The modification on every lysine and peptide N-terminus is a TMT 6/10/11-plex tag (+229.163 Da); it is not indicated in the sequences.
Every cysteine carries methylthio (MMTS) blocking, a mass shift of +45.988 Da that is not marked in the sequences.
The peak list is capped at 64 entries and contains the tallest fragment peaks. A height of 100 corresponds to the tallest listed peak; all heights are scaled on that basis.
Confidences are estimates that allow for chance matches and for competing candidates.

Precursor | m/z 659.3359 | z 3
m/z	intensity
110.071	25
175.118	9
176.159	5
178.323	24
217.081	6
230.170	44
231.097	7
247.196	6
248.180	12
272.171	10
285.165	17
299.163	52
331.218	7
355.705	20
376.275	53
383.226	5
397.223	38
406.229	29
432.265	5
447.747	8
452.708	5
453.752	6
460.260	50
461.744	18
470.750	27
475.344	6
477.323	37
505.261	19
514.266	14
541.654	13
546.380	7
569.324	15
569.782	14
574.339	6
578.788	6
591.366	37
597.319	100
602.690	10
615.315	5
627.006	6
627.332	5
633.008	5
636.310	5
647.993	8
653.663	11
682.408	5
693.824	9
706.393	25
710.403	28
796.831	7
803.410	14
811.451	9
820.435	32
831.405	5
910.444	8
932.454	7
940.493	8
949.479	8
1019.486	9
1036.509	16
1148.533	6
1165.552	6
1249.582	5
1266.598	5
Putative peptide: TEHLTESENDNTK - 99%
Modified residues: only the fixed ones; Bond coverage: 12 of 12
Peaks accounted for: 376.275: y1 | 477.323: y2 | 591.366: y3 | 706.393: y4 | 820.435: y5 | 949.479: y6 | 1036.509: y7 | 1165.552: y8 | 1266.598: y9 | 331.218: b1 | 460.260: b2 | 597.319: b3 | 299.163: b3++ | 710.403: b4 | 355.705: b4++ | 811.451: b5 | 406.229: b5++ | 940.493: b6 | 470.750: b6++ | 514.266: b7++ | 578.788: b8++ | 574.339: y3-NH3 | 803.410: y5-NH3 | 932.454: y6-NH3 | 1019.486: y7-NH3 | 1148.533: y8-NH3 | 1249.582: y9-NH3 | 397.223: b5-H2O++ | 461.744: b6-H2O++ | 505.261: b7-H2O++ | 569.782: b8-H2O++ | 432.265: a2 | 569.324: a3 | 682.408: a4 | 653.663: p-NH3+++ | 217.081: internal-ES | 231.097: internal-TE | 110.071: Imm-H | 230.170: cleaved tag

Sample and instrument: This sample is of Mus musculus origin. Experimental condition: strain: C57BL/6J; material: quadriceps muscle; extract: TiO2 phosphopeptide enrichment (acetyl-lysine flow-through); sex: female; mixed groups: young, aged, aged + Corylin, pooled reference. The peptides come from proteins digested with trypsin. The measurements were made on Orbitrap Fusion Lumos.